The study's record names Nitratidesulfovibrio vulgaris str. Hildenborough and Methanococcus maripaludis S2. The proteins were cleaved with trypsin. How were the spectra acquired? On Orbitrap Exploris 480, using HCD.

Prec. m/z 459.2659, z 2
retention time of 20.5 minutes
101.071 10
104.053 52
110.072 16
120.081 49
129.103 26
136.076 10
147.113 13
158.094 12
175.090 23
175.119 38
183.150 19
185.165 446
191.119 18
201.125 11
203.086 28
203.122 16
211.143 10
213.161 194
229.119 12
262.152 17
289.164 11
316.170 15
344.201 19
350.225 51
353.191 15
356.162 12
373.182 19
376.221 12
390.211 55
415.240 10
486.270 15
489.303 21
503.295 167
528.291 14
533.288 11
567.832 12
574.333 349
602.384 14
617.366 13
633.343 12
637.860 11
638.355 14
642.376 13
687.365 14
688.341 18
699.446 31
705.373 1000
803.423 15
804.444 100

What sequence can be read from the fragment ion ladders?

The uncharged mass of the precursor at m/z 459.2659 (2+) is 916.517 Da.

y ladder from the C-terminus, baseline water + proton = 19.018:
y1 175.119: +156.101 = R
y2 262.152: +87.033 = S
y3 390.211: +128.059 = Q
y4 503.295: +113.084 = L/I
y5 574.333: +71.038 = A
y6 705.373: +131.040 = M
y7 804.444: +99.071 = V
What remains between the final y ion and the whole peptide (MH+)? 113.08 = L/I

b series, N-terminal residue first, counted from a proton (1.007):
b2 213.161: +212.154 = a gap consistent with L/I + V
b3 344.201: +131.040 = M
b4 415.240: +71.039 = A

Result: LVMALQSR, 916.516 Da (calculated). The steps do not tell L from I, so the letters chosen there are not shown by the ladders.

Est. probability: 99%
Peak identities: y1 = 175.119, y2 = 262.152, y3 = 390.211, y4 = 503.295, y5 = 574.333, y6 = 705.373, y6 2+ = 353.191, y7 = 804.444, b2 = 213.161, b3 = 344.201, b4 = 415.240, y1-NH3 = 158.094, y3-NH3 = 373.182, y4-NH3 = 486.270, y6-H2O = 687.365, y6-NH3 = 688.341, a2 = 185.165, int(MA-CO) = 175.090, int(MA) = 203.086, int(MAL) = 316.170, imm(Q) = 101.071, imm(M) = 104.053